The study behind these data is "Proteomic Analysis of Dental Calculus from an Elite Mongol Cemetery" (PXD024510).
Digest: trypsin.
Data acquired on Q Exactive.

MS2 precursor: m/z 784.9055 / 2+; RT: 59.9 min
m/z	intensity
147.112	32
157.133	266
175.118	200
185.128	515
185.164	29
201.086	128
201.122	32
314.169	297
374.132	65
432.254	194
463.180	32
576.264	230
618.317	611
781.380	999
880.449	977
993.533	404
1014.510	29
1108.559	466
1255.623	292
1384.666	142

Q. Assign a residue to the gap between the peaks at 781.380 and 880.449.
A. The gap is 99.069, which matches valine (V), residue mass 99.068.

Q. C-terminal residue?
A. Arginine, i.e. R.

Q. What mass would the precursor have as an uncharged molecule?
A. 1567.796 Da, obtained as 2 × (m/z − 1.00728).

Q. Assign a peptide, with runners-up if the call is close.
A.
1) IAEFDIVYGEGISR | 0.99

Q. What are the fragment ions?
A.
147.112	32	unknown
157.133	266	a2
175.118	200	y1
185.128	515	b2
185.164	29	unknown
201.086	128	internal AE
201.122	32	internal IS
314.169	297	b3
374.132	65	unknown
432.254	194	y4
463.180	32	internal AEFD
576.264	230	b5
618.317	611	y6
781.380	999	y7
880.449	977	y8
993.533	404	y9
1014.510	29	unknown
1108.559	466	y10
1255.623	292	y11
1384.666	142	y12